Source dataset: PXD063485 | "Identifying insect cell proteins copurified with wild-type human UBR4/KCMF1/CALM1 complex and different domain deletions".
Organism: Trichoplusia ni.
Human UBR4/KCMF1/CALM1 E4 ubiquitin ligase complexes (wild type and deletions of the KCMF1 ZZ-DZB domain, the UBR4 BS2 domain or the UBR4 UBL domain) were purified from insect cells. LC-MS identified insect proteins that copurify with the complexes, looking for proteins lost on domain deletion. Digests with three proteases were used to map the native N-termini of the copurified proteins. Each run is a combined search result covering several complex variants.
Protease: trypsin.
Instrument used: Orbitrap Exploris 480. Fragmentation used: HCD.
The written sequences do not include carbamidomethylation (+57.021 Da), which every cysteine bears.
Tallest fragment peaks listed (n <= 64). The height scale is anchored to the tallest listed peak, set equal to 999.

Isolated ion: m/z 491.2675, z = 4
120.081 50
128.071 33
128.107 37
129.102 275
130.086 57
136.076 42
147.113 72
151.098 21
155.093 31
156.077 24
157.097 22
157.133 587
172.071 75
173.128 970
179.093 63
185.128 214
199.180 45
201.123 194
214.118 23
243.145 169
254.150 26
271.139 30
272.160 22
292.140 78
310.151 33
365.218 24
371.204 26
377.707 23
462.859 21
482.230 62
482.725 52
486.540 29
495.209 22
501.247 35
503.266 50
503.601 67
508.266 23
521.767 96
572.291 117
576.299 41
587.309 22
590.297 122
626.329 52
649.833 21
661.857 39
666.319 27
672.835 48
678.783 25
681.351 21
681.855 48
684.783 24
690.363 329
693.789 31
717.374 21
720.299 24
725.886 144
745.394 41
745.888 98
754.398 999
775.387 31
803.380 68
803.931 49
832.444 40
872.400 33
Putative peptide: ALGGGVGAGAGAPRRHPDFAK 99%
Formula: C85H136N30O24
Theoretical neutral mass: 1961.0344 Da
Explained intensity: 57%
Bonds covered: 9 of 20
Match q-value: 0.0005
Measured neutral mass: 1961.041 Da
Residues whose order the peaks leave open: A1-L2, A10-D18, F19-A20
Labelled peaks:
120.081 50 imm(F)
128.071 33 ?
128.107 37 ?
129.102 275 y1-H2O
130.086 57 y1-NH3
136.076 42 ?
147.113 72 y1
151.098 21 ?
155.093 31 ?
156.077 24 ?
157.097 22 int. GV
157.133 587 a2
172.071 75 int. GGG
173.128 970 ?
179.093 63 ?
185.128 214 b2
199.180 45 ?
201.123 194 y2-NH3
214.118 23 int. GGV
243.145 169 ?
254.150 26 ?
271.139 30 int. GGGV
272.160 22 ?
292.140 78 ?
310.151 33 ?
365.218 24 y3
371.204 26 ?
377.707 23 ?
462.859 21 ?
482.230 62 ?
482.725 52 ?
486.540 29 ?
495.209 22 ?
501.247 35 ?
503.266 50 y15³⁺
503.601 67 y15³⁺ isotope
508.266 23 ?
521.767 96 ?
572.291 117 ?
576.299 41 ?
587.309 22 ?
590.297 122 ?
626.329 52 ?
649.833 21 ?
661.857 39 y12²⁺
666.319 27 ?
672.835 48 ?
678.783 25 ?
681.351 21 ?
681.855 48 y13-NH3²⁺
684.783 24 ?
690.363 329 y13²⁺
693.789 31 ?
717.374 21 y14-NH3²⁺
720.299 24 ?
725.886 144 y14²⁺
745.394 41 y15-H2O²⁺
745.888 98 y15-NH3²⁺
754.398 999 y15²⁺
775.387 31 ?
803.380 68 ?
803.931 49 y16²⁺
832.444 40 y17²⁺
872.400 33 ?